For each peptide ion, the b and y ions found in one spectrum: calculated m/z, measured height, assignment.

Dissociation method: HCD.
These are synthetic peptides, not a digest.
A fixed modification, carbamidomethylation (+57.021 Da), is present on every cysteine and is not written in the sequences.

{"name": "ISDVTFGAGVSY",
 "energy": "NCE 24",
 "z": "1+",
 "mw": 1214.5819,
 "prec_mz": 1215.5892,
 "peaks": [[201.123, 0.16, "b2"], [269.113, 1.26, "y2"], [316.150, 1.21, "b3"], [368.182, 0.48, "y3"], [415.219, 1.94, "b4"], [425.203, 1.00, "y4"], [496.240, 2.07, "y5"], [516.266, 3.39, "b5"], [553.262, 27.49, "y6"], [663.335, 16.65, "b6"], [700.330, 33.91, "y7"], [720.356, 10.88, "b7"], [791.393, 39.01, "b8"], [801.378, 21.98, "y8"], [848.415, 40.75, "b9"], [900.446, 2.08, "y9"], [947.483, 100.00, "b10"], [1015.473, 1.56, "y10"], [1034.515, 25.05, "b11"], [1102.505, 0.78, "y11"]]}

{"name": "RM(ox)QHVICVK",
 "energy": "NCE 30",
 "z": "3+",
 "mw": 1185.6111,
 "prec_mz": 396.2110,
 "peaks": [[147.113, 73.83, "y1"], [246.181, 49.90, "y2"], [285.134, 97.36, "b4^2"], [334.668, 92.87, "b5^2"], [391.211, 49.98, "b6^2"], [406.212, 61.28, "y3"], [432.202, 28.74, "b3"], [471.226, 22.38, "b7^2"], [519.296, 86.18, "y4"], [569.261, 100.00, "b4"], [618.364, 36.57, "y5"], [668.330, 9.36, "b5"], [781.414, 9.22, "b6"]]}

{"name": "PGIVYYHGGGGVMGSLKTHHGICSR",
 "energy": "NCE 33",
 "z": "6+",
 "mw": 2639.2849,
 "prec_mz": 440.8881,
 "peaks": [[155.081, 52.83, "b2"], [175.119, 17.08, "y1"], [262.151, 6.22, "y2"], [268.166, 34.96, "b3"], [365.177, 74.51, "y6^2"], [367.234, 8.51, "b4"], [403.549, 5.72, "y10^3"], [415.713, 8.23, "b7^2"], [422.182, 22.08, "y3"], [432.559, 7.75, "y11^3"], [433.706, 19.23, "y7^2"], [451.567, 55.32, "y12^3"], [484.230, 24.39, "y8^2"], [495.247, 38.48, "y13^3"], [501.246, 10.68, "b10^2"], [529.756, 32.52, "b11^2"], [535.266, 14.72, "y4"], [548.277, 40.21, "y9^2"], [566.284, 8.20, "y16^3"], [592.287, 100.00, "y5"], [604.819, 21.25, "y10^2"], [648.336, 15.10, "y11^2"], [676.846, 54.39, "y12^2"], [729.346, 45.31, "y6"], [866.405, 11.68, "y7"], [967.453, 11.51, "y8"], [1058.505, 14.95, "b11"]]}

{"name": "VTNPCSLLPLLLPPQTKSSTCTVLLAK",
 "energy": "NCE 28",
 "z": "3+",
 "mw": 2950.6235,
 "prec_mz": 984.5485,
 "peaks": [[147.113, 2.42, "y1"], [201.123, 11.37, "b2"], [218.150, 5.43, "y2"], [315.166, 13.01, "b3"], [331.234, 6.35, "y3"], [412.219, 2.33, "b4"], [444.318, 5.47, "y4"], [543.386, 1.38, "y5"], [604.339, 0.96, "y11^2"], [659.282, 2.64, "b6"], [718.893, 0.96, "y13^2"], [767.419, 4.29, "y14^2"], [772.366, 8.85, "b7"], [804.465, 1.12, "y7"], [815.945, 100.00, "y15^2"], [872.487, 14.29, "y16^2"], [885.450, 15.91, "b8"], [905.512, 1.07, "y8"], [929.029, 3.71, "y17^2"], [992.544, 2.18, "y9"], [1034.098, 75.29, "y19^2"], [1079.577, 4.24, "y10"], [1090.640, 16.88, "y20^2"], [1095.587, 1.90, "b10"], [1154.606, 1.21, "b21^2"], [1190.698, 6.30, "y22^2"], [1207.672, 1.85, "y11"], [1208.671, 3.10, "b11"], [1270.713, 3.28, "y23^2"], [1319.240, 11.93, "y24^2"], [1321.755, 3.16, "b12"], [1533.830, 4.49, "y14"], [1630.883, 19.53, "y15"], [1744.967, 2.40, "b16"]]}

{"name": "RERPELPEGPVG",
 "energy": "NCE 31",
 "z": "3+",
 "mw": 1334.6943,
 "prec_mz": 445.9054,
 "peaks": [[272.160, 0.35, "y3"], [286.151, 0.28, "b2"], [329.182, 0.10, "y4"], [334.677, 1.39, "b5^2"], [391.219, 4.92, "b6^2"], [439.746, 0.62, "b7^2"], [442.252, 0.31, "b3"], [504.267, 9.30, "b8^2"], [532.778, 100.00, "b9^2"], [581.304, 1.82, "b10^2"], [630.838, 0.83, "b11^2"], [668.347, 0.25, "b5"], [668.361, 0.25, "y7"]]}

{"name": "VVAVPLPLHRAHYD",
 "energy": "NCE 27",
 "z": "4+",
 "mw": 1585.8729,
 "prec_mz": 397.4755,
 "peaks": [[134.045, 2.62, "y1"], [199.144, 9.66, "b2"], [270.181, 29.30, "b3"], [297.108, 8.47, "y2"], [336.839, 8.75, "y8^3"], [369.250, 29.98, "b4"], [399.686, 15.81, "y6^2"], [406.884, 5.43, "y10^3"], [434.167, 2.84, "y3"], [456.228, 9.74, "y7^2"], [466.302, 13.82, "b5"], [504.754, 100.00, "y8^2"], [561.296, 4.38, "y9^2"], [609.823, 9.48, "y10^2"], [661.305, 4.86, "y5"], [798.364, 15.66, "y6"], [911.448, 5.36, "y7"], [1008.501, 6.62, "y8"]]}

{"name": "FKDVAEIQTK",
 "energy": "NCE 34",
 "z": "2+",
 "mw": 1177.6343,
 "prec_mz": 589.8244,
 "peaks": [[147.113, 9.67, "y1"], [248.160, 23.33, "y2"], [276.171, 34.18, "b2"], [376.219, 23.45, "y3"], [391.198, 28.25, "b3"], [402.219, 0.42, "b7^2"], [489.303, 28.49, "y4"], [516.290, 32.86, "y9^2"], [561.303, 1.84, "b5"], [618.346, 17.60, "y5"], [689.383, 50.20, "y6"], [788.451, 29.91, "y7"], [803.430, 3.45, "b7"], [903.478, 100.00, "y8"], [931.488, 1.69, "b8"], [1031.573, 4.44, "y9"]]}

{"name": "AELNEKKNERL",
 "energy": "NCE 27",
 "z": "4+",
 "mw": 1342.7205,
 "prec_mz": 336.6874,
 "peaks": [[201.087, 7.54, "b2"], [288.203, 4.03, "y2"], [330.195, 4.49, "y5^2"], [344.193, 5.86, "y8^3"], [381.888, 23.00, "y9^3"], [394.243, 24.57, "y6^2"], [417.246, 7.44, "y3"], [458.764, 14.53, "y7^2"], [515.786, 100.00, "y8^2"], [531.289, 26.73, "y4"], [572.328, 11.03, "y9^2"], [659.383, 20.59, "y5"], [787.478, 7.17, "y6"]]}